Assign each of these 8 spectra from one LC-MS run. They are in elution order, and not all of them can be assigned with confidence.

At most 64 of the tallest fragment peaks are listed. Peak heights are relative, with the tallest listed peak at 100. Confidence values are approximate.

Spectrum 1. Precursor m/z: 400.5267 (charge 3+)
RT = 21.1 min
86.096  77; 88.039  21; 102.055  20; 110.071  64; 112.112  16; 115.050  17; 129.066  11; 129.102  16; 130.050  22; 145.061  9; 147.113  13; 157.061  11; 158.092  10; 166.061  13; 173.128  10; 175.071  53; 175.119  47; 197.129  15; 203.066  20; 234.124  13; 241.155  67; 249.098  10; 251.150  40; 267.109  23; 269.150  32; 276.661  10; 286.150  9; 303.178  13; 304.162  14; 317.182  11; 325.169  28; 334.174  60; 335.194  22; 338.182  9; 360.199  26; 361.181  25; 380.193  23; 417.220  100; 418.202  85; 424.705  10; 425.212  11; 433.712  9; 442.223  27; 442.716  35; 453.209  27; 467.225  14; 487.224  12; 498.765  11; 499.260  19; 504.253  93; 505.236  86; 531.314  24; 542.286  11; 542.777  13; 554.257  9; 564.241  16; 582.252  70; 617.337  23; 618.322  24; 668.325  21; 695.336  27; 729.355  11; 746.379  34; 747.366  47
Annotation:
175.119: y1 +R
304.162: y2 +Q[+0.9840]
361.181: y3 +G
418.202: y4 +G
505.236: y5 +S
618.322: y6 +L
747.366: y7 +E
442.716: y8^2 +H
499.260: y9^2 +L
542.777: y10^2 +S
203.066: b2 +DS
453.209: b4 +LH
582.252: b5 +E
695.336: b6 +L
158.092: y1-NH3
286.150: y2-H2O
487.224: y5-H2O
729.355: y7-H2O
433.712: y8-H2O^2
564.241: b5-H2O
88.039: a1
175.071: a2
425.212: a4
554.257: a5
115.050: internal GG
145.061: internal SG
249.098: internal HE-H2O
251.150: internal LH
267.109: internal HE
338.182: internal SLH
380.193: internal LHE
467.225: internal SLHE
86.096: Imm-L/I
102.055: Imm-E
110.071: Imm-H
Best match: DSLHELSGGQ[+0.9840]R 75%

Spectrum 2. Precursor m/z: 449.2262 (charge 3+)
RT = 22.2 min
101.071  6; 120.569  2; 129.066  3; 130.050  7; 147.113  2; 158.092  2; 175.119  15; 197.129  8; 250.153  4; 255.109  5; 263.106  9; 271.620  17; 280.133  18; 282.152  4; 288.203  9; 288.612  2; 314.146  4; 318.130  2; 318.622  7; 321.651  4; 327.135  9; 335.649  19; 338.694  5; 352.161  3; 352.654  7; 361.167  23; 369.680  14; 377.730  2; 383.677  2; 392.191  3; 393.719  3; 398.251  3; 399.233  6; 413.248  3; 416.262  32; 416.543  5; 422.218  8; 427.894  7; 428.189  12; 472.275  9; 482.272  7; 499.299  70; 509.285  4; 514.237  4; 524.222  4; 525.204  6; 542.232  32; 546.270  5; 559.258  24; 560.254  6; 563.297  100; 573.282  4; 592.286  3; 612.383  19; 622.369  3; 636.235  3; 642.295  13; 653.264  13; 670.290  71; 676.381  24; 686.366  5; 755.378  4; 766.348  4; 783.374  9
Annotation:
175.119: y1 +R
288.203: y2 +L
416.262: y3 +Q
563.297: y4 +M[+15.9949]
282.152: y4^2
676.381: y5 +I
338.694: y5^2
314.146: b2 +[+42.0106]-DR
428.189: b3 +N
542.232: b4 +N
271.620: b4^2
670.290: b5 +Q
335.649: b5^2
783.374: b6 +I
392.191: b6^2
158.092: y1-NH3
398.251: y3-H2O
399.233: y3-NH3
499.299: y4-CH4SO
546.270: y4-NH3
250.153: y4-CH4SO^2
612.383: y5-CH4SO
524.222: b4-H2O
525.204: b4-NH3
263.106: b4-NH3^2
653.264: b5-NH3
327.135: b5-NH3^2
766.348: b6-NH3
383.677: b6-NH3^2
130.050: a1
514.237: a4
642.295: a5
755.378: a6
427.894: prec-CH4SO^3
101.071: Imm-Q
Best match: [+42.0106]-DRNNQIM[+15.9949]QLR 85%
Calculated monoisotopic mass: 1344.6568 Da
From protein: Condensin complex subunit 1 (dpy-28, Q9U2M1)
Order not shown by the fragments: D1-R2

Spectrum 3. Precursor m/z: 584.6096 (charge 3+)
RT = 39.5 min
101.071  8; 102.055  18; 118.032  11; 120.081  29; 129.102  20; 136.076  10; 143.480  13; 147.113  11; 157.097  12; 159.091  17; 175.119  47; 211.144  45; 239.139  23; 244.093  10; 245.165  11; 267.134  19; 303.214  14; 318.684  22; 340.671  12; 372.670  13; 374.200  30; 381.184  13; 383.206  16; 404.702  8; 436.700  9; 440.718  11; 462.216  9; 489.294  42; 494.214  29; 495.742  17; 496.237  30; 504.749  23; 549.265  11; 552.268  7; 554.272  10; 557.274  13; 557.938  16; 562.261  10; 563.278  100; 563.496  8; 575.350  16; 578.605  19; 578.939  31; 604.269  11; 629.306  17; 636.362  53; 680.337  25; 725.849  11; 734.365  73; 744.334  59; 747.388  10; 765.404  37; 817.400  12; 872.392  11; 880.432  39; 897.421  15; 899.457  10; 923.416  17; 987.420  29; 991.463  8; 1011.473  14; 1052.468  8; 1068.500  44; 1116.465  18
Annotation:
175.119: y1 +R
303.214: y2 +K
489.294: y3 +W
636.362: y4 +F
318.684: y4^2
765.404: y5 +E
383.206: y5^2
880.432: y6 +D
440.718: y6^2
504.749: y7^2 +Q
562.261: y8^2 +D
629.306: b5
744.334: b6 +D
372.670: b6^2
872.392: b7 +Q
436.700: b7^2
987.420: b8 +D
494.214: b8^2
1116.465: b9 +E
747.388: y5-H2O
374.200: y5-H2O^2
991.463: y7-NH3
495.742: y7-H2O^2
496.237: y7-NH3^2
578.605: prec-H2O^3
578.939: prec-NH3^3
244.093: internal DQ
101.071: Imm-Q
102.055: Imm-E
120.081: Imm-F
159.091: Imm-W
Best match: [+42.0106]-MGRIEDQDEFWKR 40%

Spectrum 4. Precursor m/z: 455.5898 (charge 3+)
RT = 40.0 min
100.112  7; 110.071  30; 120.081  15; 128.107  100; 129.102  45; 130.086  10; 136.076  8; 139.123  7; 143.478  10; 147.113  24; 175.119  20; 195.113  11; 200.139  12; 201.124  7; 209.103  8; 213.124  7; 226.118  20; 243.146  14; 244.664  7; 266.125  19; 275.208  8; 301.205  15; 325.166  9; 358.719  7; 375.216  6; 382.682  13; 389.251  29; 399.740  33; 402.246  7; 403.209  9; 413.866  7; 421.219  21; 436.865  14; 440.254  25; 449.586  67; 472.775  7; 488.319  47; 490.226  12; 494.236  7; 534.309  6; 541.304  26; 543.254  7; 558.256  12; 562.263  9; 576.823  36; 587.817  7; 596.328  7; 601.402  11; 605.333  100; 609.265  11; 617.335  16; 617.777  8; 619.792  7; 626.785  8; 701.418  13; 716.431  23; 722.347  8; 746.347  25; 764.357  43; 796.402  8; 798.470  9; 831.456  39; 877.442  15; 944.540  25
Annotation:
147.113: y1 +K
275.208: y2 +K
389.251: y3 +N
488.319: y4 +V
244.664: y4^2
601.402: y5 +I
301.205: y5^2
716.431: y6 +D
358.719: y6^2
831.456: y7 +D
944.540: y8 +I
472.775: y8^2
541.304: y9^2 +H
576.823: y10^2 +A
605.333: y11^2 +G
213.124: b2 +[+42.0106]-IG
421.219: b4 +AH
534.309: b5 +I
325.166: b6^2 +D
764.357: b7 +D
382.682: b7^2
877.442: b8 +I
129.102: y1-H2O
130.086: y1-NH3
596.328: y11-H2O^2
195.113: b2-H2O
403.209: b4-H2O
746.347: b7-H2O
128.107: a1
449.586: prec-H2O^3
209.103: internal AH
243.146: internal NK
266.125: internal GAH
110.071: Imm-H
Best match: [+42.0106]-IGAHIDDIVNKK 85%
Calculated monoisotopic mass: 1363.7460 Da
From protein: Condensin complex subunit dpy-26 (dpy-26, G5EGE9)
Order not shown by the fragments: none

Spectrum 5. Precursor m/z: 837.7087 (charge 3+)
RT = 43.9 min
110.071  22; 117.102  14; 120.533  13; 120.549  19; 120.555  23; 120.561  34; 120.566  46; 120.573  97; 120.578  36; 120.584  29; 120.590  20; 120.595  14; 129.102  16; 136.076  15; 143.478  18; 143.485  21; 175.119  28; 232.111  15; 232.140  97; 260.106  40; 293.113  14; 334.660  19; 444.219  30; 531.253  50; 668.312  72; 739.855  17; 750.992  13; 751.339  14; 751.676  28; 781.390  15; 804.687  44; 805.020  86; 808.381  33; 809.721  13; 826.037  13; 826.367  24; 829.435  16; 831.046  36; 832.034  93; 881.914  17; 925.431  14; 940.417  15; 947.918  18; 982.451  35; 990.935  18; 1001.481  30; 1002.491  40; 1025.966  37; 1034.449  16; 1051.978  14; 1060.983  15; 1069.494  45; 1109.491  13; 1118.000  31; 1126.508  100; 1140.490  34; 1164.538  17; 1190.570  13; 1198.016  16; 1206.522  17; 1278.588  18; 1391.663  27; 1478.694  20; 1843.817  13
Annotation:
175.119: y1 +R
232.140: y2 +G
444.219: y4 +PD
531.253: y5 +S
668.312: y6 +H
334.660: y6^2
781.390: y7 +I
1001.481: y9 +YG
1164.538: y10 +Y
1278.588: y11 +N
1391.663: y12 +L
1478.694: y13 +S
739.855: y13^2
808.381: y14^2 +H
881.914: y15^2 +F
925.431: y16^2 +S
982.451: y17^2 +N
1025.966: y18^2 +S
1069.494: y19^2 +S
1126.508: y20^2 +N
751.339: y20^3
1206.522: y21^2 +C[+57.0215]
804.687: y21^3
260.106: b2 +VC[+57.0215]
1843.817: b16
990.935: b17^2 +H
1034.449: b18^2 +S
1140.490: b20^2 +PD
1060.983: y19-NH3^2
1118.000: y20-NH3^2
1198.016: y21-NH3^2
232.111: a2
832.034: prec-NH3^3
110.071: Imm-H
136.076: Imm-Y
751.676: y20^3 13C
805.020: y21^3 13C
Best match: VC[+57.0215]NSSNSFHSLNYYGIHSPDGR 99%
Calculated monoisotopic mass: 2510.1033 Da
From protein: Condensin complex subunit dpy-26 (dpy-26, G5EGE9)
Peptide ends: one end was not made by the enzyme
Order not shown by the fragments: Y14-G15, P19-D20

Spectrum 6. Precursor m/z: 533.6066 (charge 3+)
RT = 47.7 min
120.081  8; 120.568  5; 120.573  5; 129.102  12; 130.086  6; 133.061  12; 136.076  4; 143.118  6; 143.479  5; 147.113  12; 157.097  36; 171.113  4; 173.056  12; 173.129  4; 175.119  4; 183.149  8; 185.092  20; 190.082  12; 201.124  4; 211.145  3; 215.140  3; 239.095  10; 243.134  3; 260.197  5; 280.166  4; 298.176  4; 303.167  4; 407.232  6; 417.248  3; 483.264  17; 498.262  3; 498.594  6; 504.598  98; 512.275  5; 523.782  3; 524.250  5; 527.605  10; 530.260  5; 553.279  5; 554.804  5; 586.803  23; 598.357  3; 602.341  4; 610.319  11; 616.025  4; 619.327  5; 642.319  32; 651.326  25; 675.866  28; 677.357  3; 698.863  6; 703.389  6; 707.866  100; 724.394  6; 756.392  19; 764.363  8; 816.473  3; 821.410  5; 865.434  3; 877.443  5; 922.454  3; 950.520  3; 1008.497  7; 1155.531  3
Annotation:
147.113: y1 +K
260.197: y2 +I
407.232: y3 +M[+15.9949]
821.410: y6 +IED[+57.0215]
922.454: y7 +T
530.260: y8^2 +H
586.803: y9^2 +I
651.326: y10^2 +E
707.866: y11^2 +L
756.392: y12^2 +P
504.598: y12^3
185.092: b2 +SP
298.176: b3 +L
677.357: b6 +EIH
129.102: y1-H2O
130.086: y1-NH3
498.262: y8-CH4SO^2
554.804: y9-CH4SO^2
619.327: y10-CH4SO^2
642.319: y10-H2O^2
675.866: y11-CH4SO^2
698.863: y11-H2O^2
724.394: y12-CH4SO^2
280.166: b3-H2O
157.097: a2
512.275: prec-CH4SO^3
527.605: prec-H2O^3
183.149: internal PL-CO
211.145: internal PL
215.140: internal TI
243.134: internal LE
Best match: SPLEIHTIED[+57.0215]M[+15.9949]IK 35%; alternatively SPLEIHTIE[+57.0215]DM[+15.9949]IK 35%

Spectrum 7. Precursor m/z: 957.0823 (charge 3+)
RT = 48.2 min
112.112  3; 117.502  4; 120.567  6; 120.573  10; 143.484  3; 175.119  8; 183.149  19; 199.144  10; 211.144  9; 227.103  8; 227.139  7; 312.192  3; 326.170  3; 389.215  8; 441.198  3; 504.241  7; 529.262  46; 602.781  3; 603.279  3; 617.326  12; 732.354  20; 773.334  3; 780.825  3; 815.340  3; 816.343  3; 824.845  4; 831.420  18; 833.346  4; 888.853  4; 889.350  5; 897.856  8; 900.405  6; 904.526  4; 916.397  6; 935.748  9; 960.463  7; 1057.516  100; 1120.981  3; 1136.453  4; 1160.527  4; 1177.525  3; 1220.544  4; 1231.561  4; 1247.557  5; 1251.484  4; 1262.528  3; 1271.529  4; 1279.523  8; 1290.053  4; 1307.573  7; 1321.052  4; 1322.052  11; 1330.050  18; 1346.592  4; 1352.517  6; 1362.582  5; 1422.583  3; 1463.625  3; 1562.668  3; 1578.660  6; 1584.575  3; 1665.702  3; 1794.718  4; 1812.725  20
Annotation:
175.119: y1 +R
389.215: y3 +VD
504.241: y4 +D
617.326: y5 +L
732.354: y6 +D
831.420: y7 +V
960.463: y8 +E
1057.516: y9 +P
529.262: y9^2
602.781: y10^2 +M[+15.9949]
1271.529: y22^2
1322.052: y23^2 +T
227.139: b2 +[+42.0106]-AL
916.397: b8
1247.557: b11 +PYA
1362.582: b12 +D
1463.625: b13 +T
1578.660: b14 +D
1665.702: b15 +S
833.346: b15^2
1812.725: b16 +M[+15.9949]
1262.528: y22-H2O^2
1290.053: y23-CH4SO^2
780.825: b14-H2O^2
1794.718: b16-H2O
897.856: b16-H2O^2
199.144: a2
935.748: prec-CH4SO^3
227.103: internal PE
326.170: internal PEV
441.198: internal PEVD
603.279: y10^2 13C
Best match: [+42.0106]-ALTSDDDRPYADTDSM[+15.9949]PEVDLDVDR 75%

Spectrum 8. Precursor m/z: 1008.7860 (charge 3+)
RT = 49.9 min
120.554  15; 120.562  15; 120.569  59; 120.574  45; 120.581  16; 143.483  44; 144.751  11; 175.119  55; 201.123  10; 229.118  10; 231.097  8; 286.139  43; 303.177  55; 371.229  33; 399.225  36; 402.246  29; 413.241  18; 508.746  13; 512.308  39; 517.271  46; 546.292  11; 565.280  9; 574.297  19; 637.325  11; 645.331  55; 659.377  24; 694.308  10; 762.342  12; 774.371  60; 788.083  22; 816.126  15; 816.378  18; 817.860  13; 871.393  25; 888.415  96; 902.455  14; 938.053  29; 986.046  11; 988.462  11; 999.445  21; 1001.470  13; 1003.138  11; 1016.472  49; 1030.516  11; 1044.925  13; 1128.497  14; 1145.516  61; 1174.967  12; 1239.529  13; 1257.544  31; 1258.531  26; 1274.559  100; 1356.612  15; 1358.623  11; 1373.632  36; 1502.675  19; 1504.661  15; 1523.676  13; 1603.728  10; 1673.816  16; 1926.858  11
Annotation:
175.119: y1 +R
303.177: y2 +Q
402.246: y3 +V
517.271: y4 +D
645.331: y5 +Q
774.371: y6 +E
888.415: y7 +N
1016.472: y8 +Q
508.746: y8^2
1145.516: y9 +E
1274.559: y10 +E
1373.632: y11 +V
1502.675: y12 +E
1603.728: y13 +T
286.139: b3 +VAD
399.225: b4 +I
512.308: b5 +L
659.377: b6 +F
902.455: b8 +NE
1030.516: b9 +Q
871.393: y7-NH3
999.445: y8-NH3
1128.497: y9-NH3
1257.544: y10-NH3
1356.612: y11-NH3
1174.967: y19-NH3^2
1504.661: b13-H2O
371.229: a4
201.123: internal DI-CO
229.118: internal DI
231.097: internal ET
413.241: internal ADIL
Best match: VADILFNEQM[+15.9949]DETEVEEQNEQDVQR 75%

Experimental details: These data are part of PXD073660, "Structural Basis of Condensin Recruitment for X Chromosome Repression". Origin (species): Caenorhabditis elegans. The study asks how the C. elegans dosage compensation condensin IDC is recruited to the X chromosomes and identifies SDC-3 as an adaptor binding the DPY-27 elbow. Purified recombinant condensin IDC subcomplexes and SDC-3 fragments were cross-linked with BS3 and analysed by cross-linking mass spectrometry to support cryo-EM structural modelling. The sample: treatment: BS3 cross-linking; dose: 0.5 mM BS3; extract: in-gel trypsin digest of cross-linked bands. For digestion, trypsin was used. Instrument for these spectra: Orbitrap Ascend.